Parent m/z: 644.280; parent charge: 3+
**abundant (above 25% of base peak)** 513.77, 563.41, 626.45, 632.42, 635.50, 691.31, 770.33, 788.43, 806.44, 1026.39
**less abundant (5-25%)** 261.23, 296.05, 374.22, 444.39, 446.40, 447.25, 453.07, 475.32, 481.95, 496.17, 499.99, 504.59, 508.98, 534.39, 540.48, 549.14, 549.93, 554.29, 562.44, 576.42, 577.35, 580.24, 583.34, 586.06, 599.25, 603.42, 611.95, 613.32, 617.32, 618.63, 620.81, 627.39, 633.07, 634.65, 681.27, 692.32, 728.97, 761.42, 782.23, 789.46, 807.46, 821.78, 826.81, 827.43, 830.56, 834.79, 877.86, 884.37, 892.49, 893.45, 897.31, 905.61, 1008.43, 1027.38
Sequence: SAIDM(+15.99)M(+15.99)TDEVDDTTINK
Probability: 0.99
Modifications: oxidation on M5 and oxidation on M6 | Chemical formula: C76H127N19O35S2 | Matched intensity: 53% | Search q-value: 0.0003 | Measured neutral mass: 1929.818 Da
Ions assigned: 261.23 y2, 374.22 y3, 444.39 y8-H2O²⁺, 475.32 y4, 508.98 y9-H2O²⁺, 513.77 b9²⁺, 534.39 b5, 554.29 b10-H2O²⁺, 563.41 b10²⁺, 576.42 y5, 611.95 b11-H2O²⁺, 620.81 b11²⁺, 681.27 b6, 691.31 y6, 692.32 y6+i, 728.97 b13²⁺, 770.33 b14-H2O²⁺, 788.43 y7-H2O, 789.46 y7-H2O+i, 806.44 y7, 807.46 y7+i, 826.81 b15-H2O²⁺, 830.56 y14²⁺, 897.31 b8, 905.61 y8, 1008.43 b9-H2O, 1026.39 b9, 1027.38 b9+i

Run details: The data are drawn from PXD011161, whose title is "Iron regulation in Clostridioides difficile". The biological source of the sample is Clostridioides difficile 050-P50-2011. The study examines how Clostridioides difficile adapts to iron limitation and what role the ferric uptake regulator Fur plays, using transcriptomics, proteomics and metabolomics. Wild type and a fur mutant were grown in minimal medium with low (0.2 µM) or high (15 µM) iron and harvested in exponential phase. The proteins had been digested by trypsin. MS2 spectra: CID, acquired on LTQ Orbitrap Elite. Fragment m/z values are accurate only to about 0.5.